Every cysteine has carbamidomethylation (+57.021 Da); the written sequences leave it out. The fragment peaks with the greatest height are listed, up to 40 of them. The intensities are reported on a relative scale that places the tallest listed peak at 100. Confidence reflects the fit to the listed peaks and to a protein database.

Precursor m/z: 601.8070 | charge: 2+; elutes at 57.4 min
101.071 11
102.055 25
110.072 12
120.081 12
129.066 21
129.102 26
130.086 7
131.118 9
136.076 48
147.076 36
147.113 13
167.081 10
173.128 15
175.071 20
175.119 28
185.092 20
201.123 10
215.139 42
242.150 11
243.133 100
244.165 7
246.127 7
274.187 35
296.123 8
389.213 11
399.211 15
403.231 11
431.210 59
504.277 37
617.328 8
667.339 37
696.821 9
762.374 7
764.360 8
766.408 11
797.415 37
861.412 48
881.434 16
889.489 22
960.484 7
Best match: LEVPM(ox)EVNQK - 99%
Modified residues: oxidation on M5
Monoisotopic mass: 1201.6013 Da
Precursor mass error: -1.5 ppm
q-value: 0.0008
Residues whose order the peaks leave open: L1-E2, E6-V7, N8-Q9
Assignments: 147.113 [y1]; 389.213 [y3]; 617.328 [y5]; 764.360 [y6]; 861.412 [y7]; 431.210 [y7++]; 960.484 [y8]; 243.133 [b2]; 129.102 [y1-H2O]; 130.086 [y1-NH3]; 797.415 [y7-CH4SO]; 399.211 [y7-CH4SO++]; 215.139 [a2]; 101.071 [immonium Q]; 102.055 [immonium E]

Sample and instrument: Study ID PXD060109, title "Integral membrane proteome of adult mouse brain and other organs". This one is from Mus musculus. Conditions of this sample: genotype: wild type; material: lung; extract: integral membrane fraction (carbonate-extracted); time: adult. Digest: trypsin.